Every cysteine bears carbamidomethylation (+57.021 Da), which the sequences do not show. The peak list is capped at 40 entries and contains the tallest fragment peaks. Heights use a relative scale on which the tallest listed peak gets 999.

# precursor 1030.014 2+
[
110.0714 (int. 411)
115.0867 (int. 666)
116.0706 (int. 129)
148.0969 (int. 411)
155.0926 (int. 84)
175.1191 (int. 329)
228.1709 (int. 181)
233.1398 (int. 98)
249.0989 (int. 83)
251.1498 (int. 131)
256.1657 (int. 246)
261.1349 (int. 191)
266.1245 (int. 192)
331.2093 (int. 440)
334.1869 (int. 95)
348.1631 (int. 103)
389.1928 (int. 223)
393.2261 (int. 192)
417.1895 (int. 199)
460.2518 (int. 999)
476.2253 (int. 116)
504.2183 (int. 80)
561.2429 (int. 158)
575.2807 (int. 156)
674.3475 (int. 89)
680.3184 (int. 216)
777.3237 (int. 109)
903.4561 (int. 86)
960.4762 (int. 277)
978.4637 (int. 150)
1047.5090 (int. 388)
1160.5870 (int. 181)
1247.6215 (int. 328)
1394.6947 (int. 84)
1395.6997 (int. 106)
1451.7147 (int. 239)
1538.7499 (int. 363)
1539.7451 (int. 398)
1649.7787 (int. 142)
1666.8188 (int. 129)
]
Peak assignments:
175.1191: y1+ +R
331.2093: y3+ +GV
460.2518: y4+ +E
575.2807: y5+ +D
674.3475: y6+ +V
903.4561: y8+ +TQ
960.4762: y9+ +G
1047.5090: y10+ +S
1160.5870: y11+ +L
1247.6215: y12+ +S
1394.6947: y13+ +F
1451.7147: y14+ +G
1538.7499: y15+ +S
1666.8188: y16+ +Q
256.1657: b2+ +[Dimethyl]-NL
393.2261: b3+ +H
1649.7787: y16-NH3+
115.0867: a1+
228.1709: a2+
251.1498: int. LH
266.1245: int. HQ
110.0714: imm H
1395.6997: y13+ isotope
1539.7451: y15+ isotope
Proposed sequence: [Dimethyl]-NLHQSGFSLSGTQVDEGVR (confidence 90%)
Intensity explained: 73%
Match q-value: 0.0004
Protein's organism: Mus musculus
Observed mass: 2058.013 Da
Stretches of unproven order: N1-L2, T12-Q13, G17-V18

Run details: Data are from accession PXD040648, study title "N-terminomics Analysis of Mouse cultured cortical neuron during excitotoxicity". The specimen is from Mus musculus. Sample conditions: strain: C57BL/6; material: primary cortical neurons (embryonic, 7 days in vitro); medium: neurobasal medium with B27; extract: N-terminal peptide enrichment (TAILS); fraction: fraction 2. enzyme=trypsin. Recorded with HCD fragmentation (instrument: LTQ Orbitrap).